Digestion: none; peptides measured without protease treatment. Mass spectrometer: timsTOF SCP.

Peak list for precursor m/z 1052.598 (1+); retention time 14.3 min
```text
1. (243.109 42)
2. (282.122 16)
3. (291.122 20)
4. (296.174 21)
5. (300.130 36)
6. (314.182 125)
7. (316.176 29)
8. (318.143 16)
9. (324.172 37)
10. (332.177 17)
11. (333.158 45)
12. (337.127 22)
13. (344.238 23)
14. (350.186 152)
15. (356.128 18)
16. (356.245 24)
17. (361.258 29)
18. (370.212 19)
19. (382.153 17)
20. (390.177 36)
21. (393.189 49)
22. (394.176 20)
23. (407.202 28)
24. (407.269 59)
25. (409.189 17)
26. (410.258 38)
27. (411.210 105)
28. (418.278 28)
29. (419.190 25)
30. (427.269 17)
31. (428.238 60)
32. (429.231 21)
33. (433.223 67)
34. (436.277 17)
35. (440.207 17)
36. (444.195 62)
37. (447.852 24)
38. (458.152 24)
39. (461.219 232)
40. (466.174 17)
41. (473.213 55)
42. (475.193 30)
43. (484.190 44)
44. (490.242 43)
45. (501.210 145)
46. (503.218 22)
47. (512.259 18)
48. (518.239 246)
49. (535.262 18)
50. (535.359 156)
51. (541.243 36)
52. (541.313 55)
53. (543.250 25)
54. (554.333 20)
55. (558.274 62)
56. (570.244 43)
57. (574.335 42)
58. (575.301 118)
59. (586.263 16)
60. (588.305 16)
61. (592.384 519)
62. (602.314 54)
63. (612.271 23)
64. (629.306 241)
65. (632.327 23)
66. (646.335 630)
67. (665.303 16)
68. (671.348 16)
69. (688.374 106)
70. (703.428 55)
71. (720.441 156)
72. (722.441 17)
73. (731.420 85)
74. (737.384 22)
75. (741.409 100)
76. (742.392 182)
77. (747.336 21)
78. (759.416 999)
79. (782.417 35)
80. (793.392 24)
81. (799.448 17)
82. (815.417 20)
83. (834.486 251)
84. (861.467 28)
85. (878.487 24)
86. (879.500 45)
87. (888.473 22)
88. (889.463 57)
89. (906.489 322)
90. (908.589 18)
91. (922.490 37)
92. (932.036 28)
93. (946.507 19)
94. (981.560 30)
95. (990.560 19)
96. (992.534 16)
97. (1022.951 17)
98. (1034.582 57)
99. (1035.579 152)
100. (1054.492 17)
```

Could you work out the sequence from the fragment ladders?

The precursor has m/z 1052.598 and charge 1+, which gives a neutral mass of 1051.591 Da.

Reading from the C-terminal end, the y series starts at water plus a proton (19.018):
y 407.269: +388.251 = an unresolved gap
y 535.359: +128.090 = K
y 592.384: +57.025 = G
y 720.441: +128.057 = Q
y 834.486: +114.045 = N
y 981.560: +147.074 = F
Gap from the last y ion to MH+: 71.04 = A

Starting from a proton (1.007), the b series reads from the N-terminus:
b 333.158: +332.151 = an unresolved gap
b 461.219: +128.061 = Q
b 518.239: +57.020 = G
b 646.335: +128.096 = K
b 759.416: +113.081 = L/I
b 906.489: +147.073 = F
Remaining mass between the last b ion and MH+ - H2O: 128.10 = K

Match = AFNQGKIFK, mass (calc.) = 1051.581 Da. The steps do not tell L from I, so the letters chosen there are not shown by the ladders.

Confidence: firm
Peak identities: y(3) (407.269), y(4) (535.359), y(5) (592.384), y(6) (720.441), y(7) (834.486), y(8) (981.560), b(3) (333.158), b(4) (461.219), b(5) (518.239), b(6) (646.335), b(7) (759.416), b(8) (906.489), y(6)-NH3 (703.428), b(4)-NH3 (444.195), b(5)-NH3 (501.210), b(6)-NH3 (629.306), b(7)-H2O (741.409), b(7)-NH3 (742.392), b(8)-H2O (888.473), b(8)-NH3 (889.463), a(4) (433.223), a(5) (490.242), a(7) (731.420), a(8) (878.487), precursor-H2O (1034.582), precursor-NH3 (1035.579), int. NQ (243.109), int. NQG (300.130), int. QGK (314.182), int. FNQ (390.177), int. QGKI (427.269)